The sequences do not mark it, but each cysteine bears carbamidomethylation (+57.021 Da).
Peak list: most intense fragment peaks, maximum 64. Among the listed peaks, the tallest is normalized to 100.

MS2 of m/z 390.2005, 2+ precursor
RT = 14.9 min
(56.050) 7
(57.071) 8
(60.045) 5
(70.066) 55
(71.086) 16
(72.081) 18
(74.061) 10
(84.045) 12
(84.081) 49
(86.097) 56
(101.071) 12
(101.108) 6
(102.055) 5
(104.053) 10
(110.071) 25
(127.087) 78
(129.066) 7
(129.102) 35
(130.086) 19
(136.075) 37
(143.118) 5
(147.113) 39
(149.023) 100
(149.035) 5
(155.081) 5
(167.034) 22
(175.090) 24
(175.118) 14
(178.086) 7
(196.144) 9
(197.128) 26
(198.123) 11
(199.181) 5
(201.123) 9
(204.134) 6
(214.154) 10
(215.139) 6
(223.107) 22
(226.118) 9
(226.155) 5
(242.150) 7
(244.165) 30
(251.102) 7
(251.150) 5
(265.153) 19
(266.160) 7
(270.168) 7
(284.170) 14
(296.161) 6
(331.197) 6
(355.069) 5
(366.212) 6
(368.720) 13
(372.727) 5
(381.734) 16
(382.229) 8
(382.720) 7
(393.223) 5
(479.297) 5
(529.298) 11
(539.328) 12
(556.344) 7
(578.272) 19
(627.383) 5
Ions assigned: 147.113 (y1 +K), 244.165 (y2 +P), 331.197 (y3 +S), 529.298 (y5 +PT), 265.153 (y5++), 251.102 (b2 +YS), 129.102 (y1-H2O), 130.086 (y1-NH3), 226.155 (y2-H2O), 223.107 (a2), 60.045 (immonium S), 70.066 (immonium P), 74.061 (immonium T), 84.081 (immonium K-NH3), 101.108 (immonium K), 136.075 (immonium Y)
Proposed peptide: YSPTSPK
Assignment confidence: strong, 95%
PTMs: none
Elemental formula: C35H54N8O12
Intensity explained: 34%
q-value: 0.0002
Source protein: DNA-directed RNA polymerase II subunit RPB1 (Polr2a, P08775)
Taxon: Mus musculus
Stretches of unproven order: Y1-S2, P3-T4

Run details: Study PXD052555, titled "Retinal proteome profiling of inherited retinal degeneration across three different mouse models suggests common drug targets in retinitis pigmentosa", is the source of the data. The biological material was derived from Mus musculus. Retinal proteomes of inherited retinal degeneration mouse models were compared with age- and sex-matched wild-type mice to find shared disease pathways and possible drug targets in retinitis pigmentosa. This set holds the rd10 cohort reared in darkness to postnatal day 28, then moved to cyclic light and sampled at postnatal day 38, with 6 rd10 and 6 wild-type retinas analysed by data-dependent acquisition. Recorded for this sample: material: retina; genotype: wild type; health: healthy; time: postnatal day 38; setting: dark rearing to postnatal day 28, then cyclic light rearing for 9 days; sex: female. The enzyme used for digestion was trypsin. Instrument = Q Exactive; fragmentation = HCD.